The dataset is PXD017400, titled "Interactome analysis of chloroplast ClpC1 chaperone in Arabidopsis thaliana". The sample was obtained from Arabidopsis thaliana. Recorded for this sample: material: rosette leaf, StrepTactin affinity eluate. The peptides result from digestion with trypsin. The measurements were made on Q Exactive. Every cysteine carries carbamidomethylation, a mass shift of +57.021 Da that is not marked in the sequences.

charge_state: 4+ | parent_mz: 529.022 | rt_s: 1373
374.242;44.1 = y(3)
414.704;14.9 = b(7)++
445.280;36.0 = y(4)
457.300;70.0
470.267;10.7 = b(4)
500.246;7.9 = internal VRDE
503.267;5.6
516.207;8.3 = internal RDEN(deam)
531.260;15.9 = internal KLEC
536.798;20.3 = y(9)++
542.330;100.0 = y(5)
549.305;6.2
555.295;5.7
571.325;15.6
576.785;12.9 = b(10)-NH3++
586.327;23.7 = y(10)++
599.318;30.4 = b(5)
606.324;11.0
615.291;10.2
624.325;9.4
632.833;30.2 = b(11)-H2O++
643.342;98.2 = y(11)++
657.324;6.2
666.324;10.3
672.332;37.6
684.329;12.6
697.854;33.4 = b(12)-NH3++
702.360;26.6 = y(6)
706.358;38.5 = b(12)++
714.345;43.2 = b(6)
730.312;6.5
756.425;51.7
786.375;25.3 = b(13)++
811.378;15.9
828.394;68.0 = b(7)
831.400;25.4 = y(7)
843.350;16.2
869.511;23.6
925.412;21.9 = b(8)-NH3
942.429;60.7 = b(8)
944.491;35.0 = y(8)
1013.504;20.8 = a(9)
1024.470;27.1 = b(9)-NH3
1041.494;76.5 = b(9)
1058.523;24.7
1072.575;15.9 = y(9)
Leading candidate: VVRDEN(deam)NNVKLECPAINK
Assignment confidence: fairly confident, 90%
Close rivals: VVRDENN(deam)NVKLECPAINK, doubtful, 5%
Modified residues: deamidation on N6
Elemental formula: C88H149N27O31S
Calculated mass: 2112.0634 Da
Neutral mass: 2112.059 Da
Order not fixed by the main ion series: V1-D4, I16-K18